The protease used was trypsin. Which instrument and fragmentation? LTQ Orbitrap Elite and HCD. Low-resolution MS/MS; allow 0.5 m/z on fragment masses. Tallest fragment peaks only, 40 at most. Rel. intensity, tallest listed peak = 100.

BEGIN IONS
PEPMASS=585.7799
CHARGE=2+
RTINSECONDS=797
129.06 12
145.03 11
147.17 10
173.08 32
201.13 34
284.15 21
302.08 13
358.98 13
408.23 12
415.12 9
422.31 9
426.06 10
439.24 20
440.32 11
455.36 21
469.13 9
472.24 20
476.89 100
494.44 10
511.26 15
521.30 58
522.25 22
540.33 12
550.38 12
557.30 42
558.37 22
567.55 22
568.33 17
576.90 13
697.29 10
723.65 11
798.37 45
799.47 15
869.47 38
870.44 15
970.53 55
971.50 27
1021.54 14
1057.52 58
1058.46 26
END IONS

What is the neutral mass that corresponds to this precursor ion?
First m/z − 1.00728, then × 2: 1169.545 Da.

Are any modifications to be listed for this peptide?
No.

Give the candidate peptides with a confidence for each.
ISTATEEYEK
Est. probability: 99%
Other contenders: none in contention

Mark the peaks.
147.17 [y1] | 439.24 [y3] | 568.33 [y4] | 697.29 [y5] | 798.37 [y6] | 869.47 [y7] | 970.53 [y8] | 1057.52 [y9] | 201.13 [b2] | 302.08 [b3] | 129.06 [y1-H2O] | 422.31 [y3-NH3] | 550.38 [y4-H2O] | 476.89 [y8-H2O^2] | 284.15 [b3-H2O] | 173.08 [a2] | 576.90 [p-H2O^2] | 799.47 [y6 13C] | 870.44 [y7 13C] | 971.50 [y8 13C] | 1058.46 [y9 13C]

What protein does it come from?
Toxin YqcG C-terminal domain-containing protein (Ccel_1492, B8I219, Ruminiclostridium cellulolyticum), residues 507 to 516.

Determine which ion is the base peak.
Peak at m/z 476.89, assigned y8-H2O^2: the last 8 residues (TATEEYEK), charge 2+ after loss of water.